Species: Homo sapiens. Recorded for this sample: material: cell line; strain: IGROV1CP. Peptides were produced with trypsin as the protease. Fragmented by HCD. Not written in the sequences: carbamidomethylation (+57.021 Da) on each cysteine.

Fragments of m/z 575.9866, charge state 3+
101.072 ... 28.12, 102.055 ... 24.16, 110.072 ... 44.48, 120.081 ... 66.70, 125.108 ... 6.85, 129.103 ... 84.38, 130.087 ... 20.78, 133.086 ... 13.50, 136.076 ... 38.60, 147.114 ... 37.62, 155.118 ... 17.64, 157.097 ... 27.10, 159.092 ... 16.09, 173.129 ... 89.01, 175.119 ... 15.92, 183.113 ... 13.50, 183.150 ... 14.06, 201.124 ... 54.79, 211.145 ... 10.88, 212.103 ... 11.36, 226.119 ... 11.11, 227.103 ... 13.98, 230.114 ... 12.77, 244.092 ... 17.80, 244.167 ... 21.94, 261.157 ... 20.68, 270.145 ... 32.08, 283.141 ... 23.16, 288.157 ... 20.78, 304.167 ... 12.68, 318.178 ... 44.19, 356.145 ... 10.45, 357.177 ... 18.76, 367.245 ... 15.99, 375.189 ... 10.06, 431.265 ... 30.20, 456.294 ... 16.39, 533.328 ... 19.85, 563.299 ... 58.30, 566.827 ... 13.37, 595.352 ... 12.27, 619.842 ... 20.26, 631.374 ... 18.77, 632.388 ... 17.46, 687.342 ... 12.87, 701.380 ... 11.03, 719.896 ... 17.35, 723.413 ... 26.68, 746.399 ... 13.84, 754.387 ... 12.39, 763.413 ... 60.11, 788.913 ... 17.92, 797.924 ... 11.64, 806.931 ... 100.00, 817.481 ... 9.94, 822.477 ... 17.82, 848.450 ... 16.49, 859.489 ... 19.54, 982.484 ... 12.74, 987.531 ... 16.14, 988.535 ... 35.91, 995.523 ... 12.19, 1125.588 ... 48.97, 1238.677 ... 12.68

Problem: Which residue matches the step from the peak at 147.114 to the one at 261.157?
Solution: The two peaks differ by 114.043; this matches asparagine (N), residue mass 114.043.

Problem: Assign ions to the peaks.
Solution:
mz,ion
147.114,y1 +K
261.157,y2 +N
318.178,y3 +G
431.265,y4 +L
631.374,y6 +SI
746.399,y7 +D
859.489,y8 +I
988.535,y9 +E
1125.588,y10 +H
563.299,y10 2+
1238.677,y11 +I
619.842,y11 2+
719.896,y13 2+ +SI
763.413,y14 2+ +S
806.931,y15 2+ +S
201.124,b2 +LS
288.157,b3 +S
375.189,b4 +S
129.103,y1-H2O
130.087,y1-NH3
797.924,y15-H2O 2+
183.113,b2-H2O
270.145,b3-H2O
357.177,b4-H2O
173.129,a2
102.055,Imm-E
110.072,Imm-H

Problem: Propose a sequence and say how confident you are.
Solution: LSSSIIHEIDSILGNK, confident

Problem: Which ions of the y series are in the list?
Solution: y1, y2, y3, y4, y6, y7, y8, y9, y10, y11, y13, y14 and y15.

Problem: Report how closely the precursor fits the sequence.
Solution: Theoretical m/z 575.9842; mass error +4.1 ppm.

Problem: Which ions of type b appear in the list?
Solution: b2, b3 and b4.